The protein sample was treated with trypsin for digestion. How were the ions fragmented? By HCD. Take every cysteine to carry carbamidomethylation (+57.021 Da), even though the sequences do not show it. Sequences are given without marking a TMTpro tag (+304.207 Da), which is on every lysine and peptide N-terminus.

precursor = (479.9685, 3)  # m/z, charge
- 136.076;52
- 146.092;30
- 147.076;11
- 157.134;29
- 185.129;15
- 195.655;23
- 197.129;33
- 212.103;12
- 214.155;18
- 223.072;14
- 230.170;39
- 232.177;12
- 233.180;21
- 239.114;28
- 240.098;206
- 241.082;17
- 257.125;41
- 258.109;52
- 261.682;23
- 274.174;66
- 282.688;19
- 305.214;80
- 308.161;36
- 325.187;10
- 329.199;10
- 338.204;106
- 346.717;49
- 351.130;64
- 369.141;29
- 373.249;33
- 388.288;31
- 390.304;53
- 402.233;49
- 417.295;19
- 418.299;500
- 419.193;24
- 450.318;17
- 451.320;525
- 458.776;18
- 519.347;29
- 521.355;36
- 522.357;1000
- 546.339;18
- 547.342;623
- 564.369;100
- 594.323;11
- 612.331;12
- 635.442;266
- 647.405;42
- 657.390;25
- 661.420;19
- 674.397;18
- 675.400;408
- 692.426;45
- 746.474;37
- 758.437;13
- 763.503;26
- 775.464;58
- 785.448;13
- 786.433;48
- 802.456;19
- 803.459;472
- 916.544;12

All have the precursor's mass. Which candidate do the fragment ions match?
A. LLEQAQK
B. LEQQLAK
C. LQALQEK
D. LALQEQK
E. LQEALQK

B
The b and y ion matches total 2 for A, 10 for B, 2 for C, 2 for D and 4 for E.

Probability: 99%
Fragment ions: 451.320 y1, 522.357 y2, 261.682 y2++, 635.442 y3, 763.503 y4, 418.299 b1, 547.342 b2, 675.400 b3, 803.459 b4, 916.544 b5, 746.474 y4-NH3, 657.390 b3-H2O, 785.448 b4-H2O, 786.433 b4-NH3, 390.304 a1, 519.347 a2, 647.405 a3, 775.464 a4, 157.134 internal LA-CO, 185.129 internal LA, 240.098 internal EQ-H2O, 257.125 internal QQ, 258.109 internal EQ, 305.214 tag ion